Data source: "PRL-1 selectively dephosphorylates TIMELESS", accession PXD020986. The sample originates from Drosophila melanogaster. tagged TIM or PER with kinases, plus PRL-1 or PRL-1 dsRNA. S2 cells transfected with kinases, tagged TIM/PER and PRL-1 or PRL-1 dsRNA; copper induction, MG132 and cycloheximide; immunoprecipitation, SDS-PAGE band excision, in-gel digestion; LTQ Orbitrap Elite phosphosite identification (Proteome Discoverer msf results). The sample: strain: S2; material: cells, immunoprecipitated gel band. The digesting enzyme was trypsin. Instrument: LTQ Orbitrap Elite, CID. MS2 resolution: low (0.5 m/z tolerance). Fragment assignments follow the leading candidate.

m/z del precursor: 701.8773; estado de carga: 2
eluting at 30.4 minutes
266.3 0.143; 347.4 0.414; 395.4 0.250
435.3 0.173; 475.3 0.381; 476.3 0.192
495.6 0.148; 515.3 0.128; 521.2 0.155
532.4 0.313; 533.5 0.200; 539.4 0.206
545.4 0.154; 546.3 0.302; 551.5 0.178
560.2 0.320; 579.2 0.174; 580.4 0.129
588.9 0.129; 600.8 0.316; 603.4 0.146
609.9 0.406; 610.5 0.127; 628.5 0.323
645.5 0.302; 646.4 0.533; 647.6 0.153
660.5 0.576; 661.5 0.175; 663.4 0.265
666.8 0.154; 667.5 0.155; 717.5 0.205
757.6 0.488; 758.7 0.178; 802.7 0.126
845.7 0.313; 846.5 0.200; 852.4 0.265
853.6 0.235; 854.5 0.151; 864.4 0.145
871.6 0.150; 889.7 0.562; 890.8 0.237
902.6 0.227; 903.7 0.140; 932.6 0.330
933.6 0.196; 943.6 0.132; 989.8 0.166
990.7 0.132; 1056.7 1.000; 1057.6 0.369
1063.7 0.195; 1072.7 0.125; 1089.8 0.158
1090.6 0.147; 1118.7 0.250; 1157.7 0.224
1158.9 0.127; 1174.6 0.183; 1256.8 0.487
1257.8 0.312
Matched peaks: y3 +TVK 347.4 | y6 +PSD 646.4 | y7 +R 802.7 | y8 +S 889.7 | y10 +TV 1089.8 | y10^2+ 545.4 | y11^2+ +E 609.9 | y12^2+ +A 645.5 | b7 757.6 | b10 +PSD 1056.7 | b11 +T 1157.7 | b12 +V 1256.8 | y8-H2O 871.6 | y10-NH3 1072.7 | y6 isotope 647.6 | b7 isotope 758.7 | y8 isotope 890.8 | b10 isotope 1057.6 | b11 isotope 1158.9 | b12 isotope 1257.8
Proposed sequence: LAETVSRPSDTVK
Confidence: almost certain
Formula: C59H103N17O22
Theoretical neutral mass: 1401.7464 Da
Matched intensity: 41%
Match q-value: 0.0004
From protein: Period circadian protein (per, P07663)
Position in protein: 534-546
Observed mass: 1401.740 Da
Order taken from the database: T4-V5, P8-D10